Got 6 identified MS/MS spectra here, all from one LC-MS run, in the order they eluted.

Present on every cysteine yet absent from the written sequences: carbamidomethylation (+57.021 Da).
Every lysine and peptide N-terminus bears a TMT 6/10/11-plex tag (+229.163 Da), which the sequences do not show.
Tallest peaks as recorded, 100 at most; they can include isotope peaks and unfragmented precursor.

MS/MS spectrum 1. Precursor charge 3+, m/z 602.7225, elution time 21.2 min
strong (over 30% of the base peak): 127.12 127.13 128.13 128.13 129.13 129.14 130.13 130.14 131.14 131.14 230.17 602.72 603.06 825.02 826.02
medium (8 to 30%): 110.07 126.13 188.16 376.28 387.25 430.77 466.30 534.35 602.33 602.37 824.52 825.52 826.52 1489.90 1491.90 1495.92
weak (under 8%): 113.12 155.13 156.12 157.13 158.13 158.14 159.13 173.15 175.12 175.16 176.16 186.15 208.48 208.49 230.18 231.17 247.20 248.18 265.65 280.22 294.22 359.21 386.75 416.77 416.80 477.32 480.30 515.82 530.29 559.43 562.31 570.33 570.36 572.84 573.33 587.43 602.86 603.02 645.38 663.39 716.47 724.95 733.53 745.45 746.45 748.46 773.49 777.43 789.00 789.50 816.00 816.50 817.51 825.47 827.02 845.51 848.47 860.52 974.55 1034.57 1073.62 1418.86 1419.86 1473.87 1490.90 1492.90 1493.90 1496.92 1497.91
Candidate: KEEEVKK
Estimated confidence: 90%
Other possibilities: none
Ion assignments: 130.13: tag reporter, 129.14: tag reporter, 129.13: tag reporter, 127.13: tag reporter, 127.12: tag reporter, 131.14: tag reporter, 128.13: tag reporter, 128.13: tag reporter, 230.17: cleaved tag, 130.14: tag reporter, 602.72: prec(3+), 131.14: tag reporter, 603.06: prec(3+) iso1, 376.28: y1, 126.13: tag reporter, 587.43: b1, 974.55: b4, 845.51: b3, 231.17: cleaved tag iso1, 416.80: y3(2+), 733.53: y2, 559.43: a1, 294.22: b1(2+), 716.47: b2, 1073.62: b5

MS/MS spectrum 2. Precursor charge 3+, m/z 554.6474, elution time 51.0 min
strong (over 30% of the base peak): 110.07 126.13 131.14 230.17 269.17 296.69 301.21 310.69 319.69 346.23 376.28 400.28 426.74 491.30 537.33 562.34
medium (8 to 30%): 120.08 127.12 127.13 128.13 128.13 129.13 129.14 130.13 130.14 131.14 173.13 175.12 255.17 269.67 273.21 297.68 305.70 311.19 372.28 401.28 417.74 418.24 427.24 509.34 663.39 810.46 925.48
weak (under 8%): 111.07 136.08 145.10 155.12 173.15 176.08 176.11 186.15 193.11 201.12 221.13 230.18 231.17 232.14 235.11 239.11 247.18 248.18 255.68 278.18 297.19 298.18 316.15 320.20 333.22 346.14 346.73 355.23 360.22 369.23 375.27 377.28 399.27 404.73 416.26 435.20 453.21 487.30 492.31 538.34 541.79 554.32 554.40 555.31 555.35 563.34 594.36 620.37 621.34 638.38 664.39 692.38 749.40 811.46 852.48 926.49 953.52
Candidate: AVHTVDFTADK
Estimated confidence: 99%
Other possibilities: none
Ion assignments: 400.28: b2, 126.13: tag reporter, 110.07: imm H, 376.28: y1, 269.17: b3(2+), 310.69: b4-18(2+), 230.17: cleaved tag, 319.69: b4(2+), 301.21: b1, 131.14: tag reporter, 537.33: b3, 562.34: y3, 426.74: b6(2+), 491.30: y2, 127.13: tag reporter, 130.13: tag reporter, 129.14: tag reporter, 417.74: b6-18(2+), 128.13: tag reporter, 127.12: tag reporter, 129.13: tag reporter, 128.13: tag reporter, 131.14: tag reporter, 120.08: imm F, 663.39: y4, 130.14: tag reporter, 372.28: a2, 173.13: internal TV-28, 925.48: y6, 810.46: y5, 509.34: a3, 311.19: b4-18(2+) iso1, 401.28: b2 iso1, 418.24: b6-18(2+) iso1, 427.24: b6(2+) iso1, 273.21: a1, 269.67: b3(2+) iso1, 320.20: b4(2+) iso1, 620.37: b4-18, 638.38: b4, 852.48: b6, 538.34: b3 iso1, 201.12: internal TV, 377.28: y1 iso1, 360.22: b5-18(2+), 664.39: y4 iso1, 316.15: internal TVD, 811.46: y5 iso1, 563.34: y3 iso1, 926.49: y6 iso1, 239.11: internal HT, 492.31: y2 iso1, 231.17: cleaved tag iso1, 111.07: imm H iso1, 453.21: internal HTVD, 369.23: b5(2+), 541.79: b8-18(2+)

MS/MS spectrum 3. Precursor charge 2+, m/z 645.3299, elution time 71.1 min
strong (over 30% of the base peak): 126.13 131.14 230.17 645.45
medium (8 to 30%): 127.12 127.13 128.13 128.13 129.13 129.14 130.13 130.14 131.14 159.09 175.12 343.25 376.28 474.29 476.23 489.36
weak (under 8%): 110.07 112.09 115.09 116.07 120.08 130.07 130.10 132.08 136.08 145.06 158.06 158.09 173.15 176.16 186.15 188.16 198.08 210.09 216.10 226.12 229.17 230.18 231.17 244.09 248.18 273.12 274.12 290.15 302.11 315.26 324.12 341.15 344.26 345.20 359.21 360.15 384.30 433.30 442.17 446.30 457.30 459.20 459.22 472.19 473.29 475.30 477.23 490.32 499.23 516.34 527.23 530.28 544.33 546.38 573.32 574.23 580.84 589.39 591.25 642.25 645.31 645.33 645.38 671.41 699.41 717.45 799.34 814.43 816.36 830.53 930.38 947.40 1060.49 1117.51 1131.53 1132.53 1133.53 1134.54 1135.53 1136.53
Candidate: LMPQDWDR
Estimated confidence: 99%
Other possibilities: none
Ion assignments: 126.13: tag reporter, 230.17: cleaved tag, 131.14: tag reporter, 175.12: y1, 343.25: b1, 476.23: y3, 128.13: tag reporter, 131.14: tag reporter, 127.13: tag reporter, 129.14: tag reporter, 129.13: tag reporter, 474.29: b2, 127.12: tag reporter, 130.13: tag reporter, 128.13: tag reporter, 130.14: tag reporter, 159.09: imm W, 315.26: a1, 814.43: b5, 341.15: internal PQD, 816.36: y6, 158.09: y1-17, 947.40: y7, 446.30: a2, 642.25: internal PQDWD, 645.33: prec(2+), 273.12: y2-17, 112.09: imm R-17, 699.41: b4, 231.17: cleaved tag iso1, 799.34: y6-17, 527.23: internal PQDW, 290.15: y2, 459.20: y3-17, 472.19: internal MPQD, 930.38: y7-17, 477.23: y3 iso1, 475.30: b2 iso1, 344.26: b1 iso1, 591.25: y4, 671.41: a4, 574.23: y4-17

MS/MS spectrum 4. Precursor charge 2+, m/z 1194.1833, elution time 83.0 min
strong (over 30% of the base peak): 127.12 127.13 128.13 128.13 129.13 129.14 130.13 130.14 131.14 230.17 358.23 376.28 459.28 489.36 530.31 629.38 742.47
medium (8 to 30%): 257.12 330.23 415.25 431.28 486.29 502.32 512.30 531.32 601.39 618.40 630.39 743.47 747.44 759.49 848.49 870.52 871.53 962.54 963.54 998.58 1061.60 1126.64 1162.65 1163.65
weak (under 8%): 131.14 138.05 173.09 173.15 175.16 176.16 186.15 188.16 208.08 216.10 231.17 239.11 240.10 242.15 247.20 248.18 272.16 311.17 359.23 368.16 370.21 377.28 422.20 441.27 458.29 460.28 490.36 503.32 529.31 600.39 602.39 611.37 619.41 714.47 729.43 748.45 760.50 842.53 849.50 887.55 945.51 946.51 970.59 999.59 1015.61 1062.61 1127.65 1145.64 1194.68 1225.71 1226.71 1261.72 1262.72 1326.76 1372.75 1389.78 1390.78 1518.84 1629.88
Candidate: QTAVLQQQVTVNTEELK
Estimated confidence: 99%
Other possibilities: none
Ion assignments: 530.31: b3, 629.38: b4, 230.17: cleaved tag, 128.13: tag reporter, 130.14: tag reporter, 128.13: tag reporter, 130.13: tag reporter, 129.14: tag reporter, 127.13: tag reporter, 129.13: tag reporter, 459.28: b2, 358.23: b1, 376.28: y1, 127.12: tag reporter, 742.47: b5, 131.14: tag reporter, 489.36: y2, 870.52: b6, 630.39: b4 iso1, 330.23: a1, 962.54: y6, 502.32: a3, 618.40: y3, 601.39: a4, 531.32: b3 iso1, 1162.65: y8, 998.58: b7, 743.47: b5 iso1, 848.49: y5, 1126.64: b8, 512.30: b3-18, 871.53: b6 iso1, 747.44: y4, 1163.65: y8 iso1, 431.28: a2, 963.54: y6 iso1, 257.12: internal QQ, 1061.60: y7, 1261.72: y9, 1127.65: b8 iso1, 460.28: b2 iso1, 377.28: y1 iso1, 945.51: y6-17, 999.59: b7 iso1, 441.27: b2-18, 1225.71: b9, 714.47: a5, 359.23: b1 iso1, 231.17: cleaved tag iso1, 600.39: y3-18, 242.15: internal LQ, 490.36: y2 iso1, 1262.72: y9 iso1, 602.39: a4 iso1, 1062.61: y7 iso1, 849.50: y5 iso1, 619.41: y3 iso1, 1390.78: y10 iso1, 173.09: internal TA, 272.16: internal TAV, 748.45: y4 iso1, 842.53: a6, 1226.71: b9 iso1, 131.14: tag reporter, 1389.78: y10, 1372.75: y10-17, 729.43: y4-18, 216.10: internal NT, 970.59: a7, 370.21: internal LQQ, 1326.76: b10, 611.37: b4-18, 503.32: a3 iso1, 1145.64: y8-17, 946.51: y6-17 iso1

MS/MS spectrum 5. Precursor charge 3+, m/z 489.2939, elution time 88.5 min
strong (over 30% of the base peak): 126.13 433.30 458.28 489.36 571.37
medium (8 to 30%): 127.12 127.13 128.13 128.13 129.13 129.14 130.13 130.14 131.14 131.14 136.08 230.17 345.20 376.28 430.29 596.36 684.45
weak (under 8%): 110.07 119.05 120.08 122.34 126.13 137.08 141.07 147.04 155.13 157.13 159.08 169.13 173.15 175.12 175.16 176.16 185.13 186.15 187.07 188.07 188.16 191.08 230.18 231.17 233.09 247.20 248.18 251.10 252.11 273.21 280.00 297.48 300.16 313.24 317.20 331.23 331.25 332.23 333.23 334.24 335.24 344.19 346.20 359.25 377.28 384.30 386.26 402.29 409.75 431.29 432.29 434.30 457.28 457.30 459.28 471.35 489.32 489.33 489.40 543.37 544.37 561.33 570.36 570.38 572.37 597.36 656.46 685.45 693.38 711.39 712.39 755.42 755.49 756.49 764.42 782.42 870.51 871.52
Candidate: DLILADYGK
Estimated confidence: 99%
Other possibilities: none
Ion assignments: 126.13: tag reporter, 433.30: y2, 458.28: b2, 571.37: b3, 136.08: imm Y, 376.28: y1, 230.17: cleaved tag, 345.20: b1, 131.14: tag reporter, 130.13: tag reporter, 128.13: tag reporter, 129.14: tag reporter, 127.13: tag reporter, 430.29: a2, 129.13: tag reporter, 131.14: tag reporter, 128.13: tag reporter, 127.12: tag reporter, 684.45: b4, 130.14: tag reporter, 596.36: y3, 543.37: a3, 572.37: b3 iso1, 870.51: b6, 711.39: y4, 459.28: b2 iso1, 434.30: y2 iso1, 685.45: b4 iso1, 317.20: a1, 871.52: b6 iso1, 755.49: b5, 782.42: y5, 137.08: imm Y iso1, 185.13: internal LA, 346.20: b1 iso1, 656.46: a4, 157.13: internal LA-28, 431.29: a2 iso1, 597.36: y3 iso1, 544.37: a3 iso1, 712.39: y4 iso1, 377.28: y1 iso1, 300.16: internal LAD, 693.38: y4-18, 231.17: cleaved tag iso1, 764.42: y5-18, 187.07: internal AD, 159.08: internal AD-28, 126.13: tag reporter, 756.49: b5 iso1, 359.25: y1-17

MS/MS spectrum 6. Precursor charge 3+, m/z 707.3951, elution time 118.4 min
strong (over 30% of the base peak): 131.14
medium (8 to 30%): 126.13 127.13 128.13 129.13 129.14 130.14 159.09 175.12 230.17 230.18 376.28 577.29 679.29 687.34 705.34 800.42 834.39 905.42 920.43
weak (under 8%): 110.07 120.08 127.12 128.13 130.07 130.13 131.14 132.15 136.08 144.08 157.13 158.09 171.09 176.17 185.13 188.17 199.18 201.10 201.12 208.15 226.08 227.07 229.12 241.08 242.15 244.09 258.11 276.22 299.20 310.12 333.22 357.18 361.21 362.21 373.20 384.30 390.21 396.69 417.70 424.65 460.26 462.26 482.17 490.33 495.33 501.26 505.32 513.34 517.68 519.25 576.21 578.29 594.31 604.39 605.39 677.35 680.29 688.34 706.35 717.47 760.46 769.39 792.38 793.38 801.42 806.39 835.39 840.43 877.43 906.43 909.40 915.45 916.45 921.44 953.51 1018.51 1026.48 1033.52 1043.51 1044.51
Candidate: SSCDLQILDAAIVEK
Estimated confidence: 99%
Other possibilities: none
Ion assignments: 131.14: tag reporter, 679.29: b4, 920.43: b6, 230.17: cleaved tag, 126.13: tag reporter, 129.13: tag reporter, 376.28: y1, 130.14: tag reporter, 128.13: tag reporter, 129.14: tag reporter, 127.13: tag reporter, 604.39: y3, 505.32: y2, 130.13: tag reporter, 127.12: tag reporter, 128.13: tag reporter, 131.14: tag reporter, 792.38: b5, 921.44: b6 iso1, 680.29: b4 iso1, 717.47: y4, 1033.52: b7, 132.15: tag reporter iso1, 793.38: b5 iso1, 605.39: y3 iso1

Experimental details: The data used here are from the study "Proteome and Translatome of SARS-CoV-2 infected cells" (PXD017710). Sample species: Homo sapiens. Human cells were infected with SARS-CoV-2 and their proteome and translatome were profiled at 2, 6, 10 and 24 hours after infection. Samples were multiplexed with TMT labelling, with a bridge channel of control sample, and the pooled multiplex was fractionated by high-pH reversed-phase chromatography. Digestion protease: trypsin. Fragmentation by HCD; spectra measured on Q Exactive HF.